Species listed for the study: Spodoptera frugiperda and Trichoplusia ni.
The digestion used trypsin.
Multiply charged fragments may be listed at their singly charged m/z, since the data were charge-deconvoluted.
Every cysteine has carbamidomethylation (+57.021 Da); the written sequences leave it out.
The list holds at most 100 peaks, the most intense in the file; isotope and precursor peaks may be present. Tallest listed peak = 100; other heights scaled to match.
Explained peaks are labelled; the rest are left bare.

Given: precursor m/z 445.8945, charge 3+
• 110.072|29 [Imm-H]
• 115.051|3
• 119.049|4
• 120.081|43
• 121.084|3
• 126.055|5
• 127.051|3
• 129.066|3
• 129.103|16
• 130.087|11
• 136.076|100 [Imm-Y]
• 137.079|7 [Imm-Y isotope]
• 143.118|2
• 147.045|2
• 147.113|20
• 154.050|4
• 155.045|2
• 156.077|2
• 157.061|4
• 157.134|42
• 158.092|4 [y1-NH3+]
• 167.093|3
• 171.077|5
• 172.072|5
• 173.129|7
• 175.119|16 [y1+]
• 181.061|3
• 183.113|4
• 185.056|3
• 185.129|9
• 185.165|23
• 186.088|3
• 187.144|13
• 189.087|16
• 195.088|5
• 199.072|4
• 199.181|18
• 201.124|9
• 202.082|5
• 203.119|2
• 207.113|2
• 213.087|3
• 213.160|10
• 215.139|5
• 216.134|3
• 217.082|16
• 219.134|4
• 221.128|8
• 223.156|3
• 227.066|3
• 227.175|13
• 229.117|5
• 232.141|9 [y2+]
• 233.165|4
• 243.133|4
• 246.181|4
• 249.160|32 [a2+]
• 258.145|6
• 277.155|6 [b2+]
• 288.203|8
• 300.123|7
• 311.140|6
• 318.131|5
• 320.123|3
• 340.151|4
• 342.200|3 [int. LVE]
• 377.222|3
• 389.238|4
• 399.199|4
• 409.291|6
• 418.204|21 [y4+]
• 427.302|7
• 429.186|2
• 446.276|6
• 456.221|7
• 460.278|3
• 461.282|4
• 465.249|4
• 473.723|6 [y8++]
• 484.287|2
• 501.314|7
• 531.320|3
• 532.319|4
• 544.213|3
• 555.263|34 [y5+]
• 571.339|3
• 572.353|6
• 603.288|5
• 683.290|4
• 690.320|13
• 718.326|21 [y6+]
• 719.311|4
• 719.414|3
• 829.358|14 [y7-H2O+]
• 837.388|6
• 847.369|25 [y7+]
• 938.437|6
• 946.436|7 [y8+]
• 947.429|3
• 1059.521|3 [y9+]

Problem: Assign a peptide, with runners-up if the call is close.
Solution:
1. YLLVEYHGEGR: 99%